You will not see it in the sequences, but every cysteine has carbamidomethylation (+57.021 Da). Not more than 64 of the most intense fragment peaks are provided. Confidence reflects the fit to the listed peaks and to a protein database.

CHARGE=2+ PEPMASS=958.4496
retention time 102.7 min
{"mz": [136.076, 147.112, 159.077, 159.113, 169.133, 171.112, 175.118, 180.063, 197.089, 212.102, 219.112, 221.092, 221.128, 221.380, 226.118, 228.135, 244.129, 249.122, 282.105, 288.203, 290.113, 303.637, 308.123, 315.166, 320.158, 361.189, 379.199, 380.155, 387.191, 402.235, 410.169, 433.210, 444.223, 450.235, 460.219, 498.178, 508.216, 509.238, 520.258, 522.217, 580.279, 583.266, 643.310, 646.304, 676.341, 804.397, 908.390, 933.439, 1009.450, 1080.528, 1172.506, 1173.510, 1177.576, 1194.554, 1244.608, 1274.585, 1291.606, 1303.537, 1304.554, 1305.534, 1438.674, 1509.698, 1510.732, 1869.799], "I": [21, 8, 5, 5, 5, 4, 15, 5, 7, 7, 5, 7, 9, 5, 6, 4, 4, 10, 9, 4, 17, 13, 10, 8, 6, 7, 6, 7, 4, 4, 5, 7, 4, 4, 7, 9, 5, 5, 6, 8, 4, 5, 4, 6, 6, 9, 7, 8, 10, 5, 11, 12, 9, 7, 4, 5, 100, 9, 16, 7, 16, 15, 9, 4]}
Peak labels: nothing assigned
Putative peptide: unknown
Precursor neutral mass: 1914.885 Da

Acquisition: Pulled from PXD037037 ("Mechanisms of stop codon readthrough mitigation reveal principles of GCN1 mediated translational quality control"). Organisms in this study: Caenorhabditis elegans and Homo sapiens. Proteins were digested with trypsin. The measurements used Q Exactive HF as the mass spectrometer and HCD for fragmentation.